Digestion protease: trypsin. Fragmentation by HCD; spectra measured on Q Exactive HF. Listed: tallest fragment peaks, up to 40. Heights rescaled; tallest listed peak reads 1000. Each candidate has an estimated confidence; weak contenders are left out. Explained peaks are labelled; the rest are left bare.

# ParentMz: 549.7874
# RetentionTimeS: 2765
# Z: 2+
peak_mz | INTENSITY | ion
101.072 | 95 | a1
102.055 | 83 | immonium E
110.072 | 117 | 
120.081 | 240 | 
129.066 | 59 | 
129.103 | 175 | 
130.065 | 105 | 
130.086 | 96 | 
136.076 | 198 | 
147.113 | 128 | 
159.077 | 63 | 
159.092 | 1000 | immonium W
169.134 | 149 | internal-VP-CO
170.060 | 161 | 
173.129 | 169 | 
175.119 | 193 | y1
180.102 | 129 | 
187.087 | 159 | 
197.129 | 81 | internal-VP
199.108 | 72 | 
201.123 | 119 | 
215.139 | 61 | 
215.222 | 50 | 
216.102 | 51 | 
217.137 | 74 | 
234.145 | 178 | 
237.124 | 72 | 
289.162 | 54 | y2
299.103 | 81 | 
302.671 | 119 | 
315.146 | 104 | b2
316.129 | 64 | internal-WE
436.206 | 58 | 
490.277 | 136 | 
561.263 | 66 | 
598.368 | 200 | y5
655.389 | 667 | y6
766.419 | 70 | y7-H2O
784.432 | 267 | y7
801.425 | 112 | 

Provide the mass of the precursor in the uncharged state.
From (m/z − 1.00728) × 2 we get 1097.560 Da.

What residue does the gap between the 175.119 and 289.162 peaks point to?
Spacing 114.043 -> asparagine (N), residue mass 114.043.

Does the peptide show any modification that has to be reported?
No.

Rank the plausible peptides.
QWEGVPINR, very strong

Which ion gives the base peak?
m/z 159.092 is labelled immonium W, which refers to the immonium ion of tryptophan.

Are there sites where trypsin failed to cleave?
None.

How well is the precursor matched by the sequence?
-1.4 ppm, based on a calculated m/z of 549.7882.